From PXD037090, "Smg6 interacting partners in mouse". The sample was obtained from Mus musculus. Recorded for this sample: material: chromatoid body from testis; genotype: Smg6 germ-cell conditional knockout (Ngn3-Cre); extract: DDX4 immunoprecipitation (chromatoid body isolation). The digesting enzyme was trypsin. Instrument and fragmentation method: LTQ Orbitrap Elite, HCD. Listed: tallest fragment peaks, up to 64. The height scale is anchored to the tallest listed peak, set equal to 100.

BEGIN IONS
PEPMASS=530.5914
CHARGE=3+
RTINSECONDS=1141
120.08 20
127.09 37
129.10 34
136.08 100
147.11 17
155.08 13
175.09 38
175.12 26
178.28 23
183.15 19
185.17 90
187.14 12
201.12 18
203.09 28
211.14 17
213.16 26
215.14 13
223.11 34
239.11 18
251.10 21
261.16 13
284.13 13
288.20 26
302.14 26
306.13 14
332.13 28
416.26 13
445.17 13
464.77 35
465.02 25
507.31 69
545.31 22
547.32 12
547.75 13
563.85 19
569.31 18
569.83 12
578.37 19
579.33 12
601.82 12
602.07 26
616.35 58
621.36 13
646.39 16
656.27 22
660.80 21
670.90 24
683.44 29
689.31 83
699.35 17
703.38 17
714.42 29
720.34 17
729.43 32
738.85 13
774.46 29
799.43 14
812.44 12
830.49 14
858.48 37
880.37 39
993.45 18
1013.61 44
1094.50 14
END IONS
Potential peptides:
* LVGPETLC[+57.0215]FC[+57.0215]THR | 0.99
Molecular formula: C68H108N20O20S2; Intensity explained: 24%; Bonds covered: 8 of 12; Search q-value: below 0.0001; Source protein: Protein FAM221A (Fam221a, Q8C790); Location: 68-80; Organism: Mus musculus; Order not shown by the fragments: P4-E5, F9-H12
Peak identities: 185.17 (a2); 689.31 (y11(2+)); 880.37 (y6); 213.16 (b2); 175.12 (y1); 660.80 (y10(2+)); 120.08 (imm F); 993.45 (y7); 720.34 (y5); 1094.50 (y8); 547.75 (y8(2+)); 738.85 (y12(2+)); 284.13 (internal-GPE)
Apparently also in the isolation window: AMEIAEALGR (2+, m/z 530.78): 203.09 (b2); 332.13 (b3); 416.26 (y4); 545.31 (y5); 616.35 (y6); 729.43 (y7); 858.48 (y8)